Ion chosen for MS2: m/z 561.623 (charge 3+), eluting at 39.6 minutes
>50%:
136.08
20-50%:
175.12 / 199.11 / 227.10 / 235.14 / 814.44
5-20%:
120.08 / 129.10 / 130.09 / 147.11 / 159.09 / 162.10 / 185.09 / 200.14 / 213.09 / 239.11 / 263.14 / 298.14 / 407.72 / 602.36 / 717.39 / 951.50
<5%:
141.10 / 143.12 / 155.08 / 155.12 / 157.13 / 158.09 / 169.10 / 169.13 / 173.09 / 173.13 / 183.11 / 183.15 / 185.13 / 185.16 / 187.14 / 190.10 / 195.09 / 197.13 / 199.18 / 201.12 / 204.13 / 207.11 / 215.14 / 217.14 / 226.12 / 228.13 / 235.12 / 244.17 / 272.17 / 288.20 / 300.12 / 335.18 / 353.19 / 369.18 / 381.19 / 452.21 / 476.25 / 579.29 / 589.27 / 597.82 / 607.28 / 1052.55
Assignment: VYPEAATHPDNSIIR 99%
PTMs: none; Formula: C74H115N21O24; Calculated mass: 1681.8424 Da; Intensity explained: 71%; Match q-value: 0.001; Precursor neutral mass: 1681.847 Da; Residues whose order the peaks leave open: V1-Y2, P3-E4, N11-I13
Peak labels: 136.08 imm(Y); 155.08 internal-AT-H2O; 158.09 y_1-NH3; 173.09 internal-AT; 173.13 internal-SI-CO; 175.12 y_1; 183.11 internal-SI-H2O; 185.09 internal-PD-CO; 199.11 internal-PE-CO; 201.12 internal-SI; 213.09 internal-PD; 227.10 internal-PE; 235.12 internal-HP; 235.14 a_2; 239.11 internal-TH; 263.14 b_2; 288.20 y_2; 298.14 internal-PEA; 369.18 internal-PEAA; 381.19 internal-AATH; 407.72 y_7²⁺; 476.25 y_8²⁺; 589.27 b_11-H2O²⁺; 597.82 y_11²⁺; 602.36 y_5; 607.28 internal-PEAATH; 717.39 y_6; 814.44 y_7; 951.50 y_8; 1052.55 y_9

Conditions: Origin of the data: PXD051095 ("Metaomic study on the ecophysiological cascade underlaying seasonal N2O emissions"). Sample details: organism: wastewater treatment plant microbial community; extract: total protein, tryptic peptides. The enzyme used for digestion was trypsin. The mass spectrometer used was Q Exactive Plus, with HCD as the fragmentation method.